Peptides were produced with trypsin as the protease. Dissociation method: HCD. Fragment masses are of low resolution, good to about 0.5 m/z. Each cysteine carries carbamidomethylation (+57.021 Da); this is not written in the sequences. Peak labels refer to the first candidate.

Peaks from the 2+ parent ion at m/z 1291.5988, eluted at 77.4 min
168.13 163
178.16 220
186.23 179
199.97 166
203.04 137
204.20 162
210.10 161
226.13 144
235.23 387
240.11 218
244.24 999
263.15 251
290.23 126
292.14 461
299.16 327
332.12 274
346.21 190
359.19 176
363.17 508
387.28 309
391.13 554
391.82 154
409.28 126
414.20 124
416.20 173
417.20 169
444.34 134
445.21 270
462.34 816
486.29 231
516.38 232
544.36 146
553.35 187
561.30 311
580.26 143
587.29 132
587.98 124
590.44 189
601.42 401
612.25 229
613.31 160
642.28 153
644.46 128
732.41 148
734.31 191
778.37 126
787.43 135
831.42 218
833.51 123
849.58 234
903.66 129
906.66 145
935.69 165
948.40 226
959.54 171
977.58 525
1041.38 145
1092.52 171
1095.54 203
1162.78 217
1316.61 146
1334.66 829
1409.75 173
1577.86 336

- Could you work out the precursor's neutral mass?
  2581.183 Da, obtained as 2 × (m/z − 1.00728).

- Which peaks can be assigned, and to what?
  244.24 y2 | 359.19 y3 | 416.20 y4 | 732.41 y8 | 833.51 y9 | 977.58 y11 | 1092.52 y12 | 1409.75 y15 | 1577.86 y17 | 903.66 y19++ | 263.15 b2 | 391.13 b3 | 462.34 b4 | 561.30 b5 | 226.13 y2-H2O | 959.54 y11-H2O | 444.34 b4-H2O | 445.21 b4-NH3 | 544.36 b5-NH3 | 644.46 b6-H2O | 235.23 a2 | 363.17 a3

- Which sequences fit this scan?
  VYQAVTDDLPAAFVDGSTSGGDGDPK
Reliability: 99%